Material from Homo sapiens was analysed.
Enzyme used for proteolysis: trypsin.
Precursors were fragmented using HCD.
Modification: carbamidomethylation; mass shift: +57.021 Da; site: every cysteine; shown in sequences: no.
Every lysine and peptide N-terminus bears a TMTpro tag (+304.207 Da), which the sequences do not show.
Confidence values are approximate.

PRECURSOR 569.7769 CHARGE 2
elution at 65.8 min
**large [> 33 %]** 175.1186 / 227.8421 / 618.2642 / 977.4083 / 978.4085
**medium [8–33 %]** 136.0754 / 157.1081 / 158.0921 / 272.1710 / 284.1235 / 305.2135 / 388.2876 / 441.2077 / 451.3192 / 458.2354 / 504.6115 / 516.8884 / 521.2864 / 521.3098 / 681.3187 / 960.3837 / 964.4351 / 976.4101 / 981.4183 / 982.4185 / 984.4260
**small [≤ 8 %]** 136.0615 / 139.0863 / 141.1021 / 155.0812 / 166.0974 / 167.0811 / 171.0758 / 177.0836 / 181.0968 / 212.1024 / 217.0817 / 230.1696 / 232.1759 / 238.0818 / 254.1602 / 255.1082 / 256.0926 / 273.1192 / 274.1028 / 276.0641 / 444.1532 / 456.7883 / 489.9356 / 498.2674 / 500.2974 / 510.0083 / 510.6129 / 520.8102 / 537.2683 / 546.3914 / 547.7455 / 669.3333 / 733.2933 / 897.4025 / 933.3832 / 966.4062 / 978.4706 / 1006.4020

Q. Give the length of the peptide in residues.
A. The peptide is 7 residues long.

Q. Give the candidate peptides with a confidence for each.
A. TDCPADR
Conf.: 95%

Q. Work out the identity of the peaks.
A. 157.1081 = y1-H2O | 158.0921 = y1-NH3 | 175.1186 = y1 | 273.1192 = y2-NH3 | 284.1235 = internal PAD | 305.2135 = tag ion | 441.2077 = y4-NH3 | 444.1532 = internal DCPA | 458.2354 = y4 | 521.2864 = b2 | 618.2642 = y5 | 681.3187 = b3 | 733.2933 = y6 | 964.4351 = b6

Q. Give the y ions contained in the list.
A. y1, y4, y5 and y6.